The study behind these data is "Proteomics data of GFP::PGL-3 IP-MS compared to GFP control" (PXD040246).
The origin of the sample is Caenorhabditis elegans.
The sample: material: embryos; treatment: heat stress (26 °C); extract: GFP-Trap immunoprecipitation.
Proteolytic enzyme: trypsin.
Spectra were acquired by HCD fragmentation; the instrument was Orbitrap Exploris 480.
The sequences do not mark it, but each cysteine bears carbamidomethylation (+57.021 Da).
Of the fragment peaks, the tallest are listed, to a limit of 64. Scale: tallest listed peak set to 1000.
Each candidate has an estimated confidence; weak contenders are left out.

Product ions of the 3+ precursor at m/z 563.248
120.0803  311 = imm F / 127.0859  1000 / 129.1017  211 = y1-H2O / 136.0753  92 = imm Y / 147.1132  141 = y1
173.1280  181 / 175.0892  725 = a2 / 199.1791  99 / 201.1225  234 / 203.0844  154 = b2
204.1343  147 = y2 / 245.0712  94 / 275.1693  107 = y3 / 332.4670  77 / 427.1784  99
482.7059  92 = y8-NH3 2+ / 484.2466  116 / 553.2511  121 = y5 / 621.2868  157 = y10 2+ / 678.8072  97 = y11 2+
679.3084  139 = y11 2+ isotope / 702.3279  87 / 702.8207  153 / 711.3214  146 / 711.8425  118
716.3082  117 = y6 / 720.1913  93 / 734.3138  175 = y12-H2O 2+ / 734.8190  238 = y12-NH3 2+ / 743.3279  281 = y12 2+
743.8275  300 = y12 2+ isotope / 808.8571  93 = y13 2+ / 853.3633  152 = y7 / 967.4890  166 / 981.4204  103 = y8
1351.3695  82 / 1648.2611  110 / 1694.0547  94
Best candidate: AMEDLFQHYMM(ox)AGK (0.55); AMEDLFQHYM(ox)MAGK (0.45)
Protein's organism: Caenorhabditis elegans